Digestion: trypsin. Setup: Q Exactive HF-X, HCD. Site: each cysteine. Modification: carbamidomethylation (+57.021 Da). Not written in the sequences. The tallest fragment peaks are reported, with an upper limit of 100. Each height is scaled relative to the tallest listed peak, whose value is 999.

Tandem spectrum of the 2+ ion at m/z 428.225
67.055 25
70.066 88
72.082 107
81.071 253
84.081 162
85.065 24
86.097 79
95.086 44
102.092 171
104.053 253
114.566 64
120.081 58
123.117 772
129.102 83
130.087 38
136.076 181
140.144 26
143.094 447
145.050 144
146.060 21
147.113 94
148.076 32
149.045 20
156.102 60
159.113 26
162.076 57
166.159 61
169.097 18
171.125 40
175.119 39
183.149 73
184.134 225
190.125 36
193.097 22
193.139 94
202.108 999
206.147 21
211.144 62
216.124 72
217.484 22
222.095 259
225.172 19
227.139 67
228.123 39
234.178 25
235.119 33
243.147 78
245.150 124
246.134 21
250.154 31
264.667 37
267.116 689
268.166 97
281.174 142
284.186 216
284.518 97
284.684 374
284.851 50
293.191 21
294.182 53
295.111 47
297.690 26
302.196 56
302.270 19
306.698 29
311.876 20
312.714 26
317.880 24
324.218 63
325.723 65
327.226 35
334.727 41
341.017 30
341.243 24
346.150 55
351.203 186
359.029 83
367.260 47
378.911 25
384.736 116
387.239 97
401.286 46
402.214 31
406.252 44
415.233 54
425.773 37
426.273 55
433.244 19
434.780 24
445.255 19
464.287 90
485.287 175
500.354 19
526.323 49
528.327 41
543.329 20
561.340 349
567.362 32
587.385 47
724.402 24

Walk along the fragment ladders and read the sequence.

From precursor m/z 428.225 and charge 2+, the neutral mass comes to 854.435 Da.

The y series goes from the C-terminus, and its starting value is water plus a proton (19.018):
y1 147.113: +128.095 = K
y2 294.182: +147.069 = F
y3 351.203: +57.021 = G
y4 464.287: +113.084 = L/I
y5 561.340: +97.053 = P
y6 724.402: +163.062 = Y
The whole peptide (MH+) lies 131.04 above the last y ion, matching M

The matched peptide is MYPLGFK, calculated mass 854.436 Da. These steps cannot tell L from I.

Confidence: 0.99
Annotation: y1 147.11; y2 294.18; y3 351.20; y4 464.29; y5 561.34; y5^2+ 281.17; y6 724.40; b2 295.11; y1-H2O 129.10; y1-NH3 130.09; a2 267.12; PLG internal 268.17; PLGF internal 415.23; imm(P) 70.07; imm(K-NH3) 84.08; imm(L/I) 86.10; imm(M) 104.05; imm(F) 120.08; imm(Y) 136.08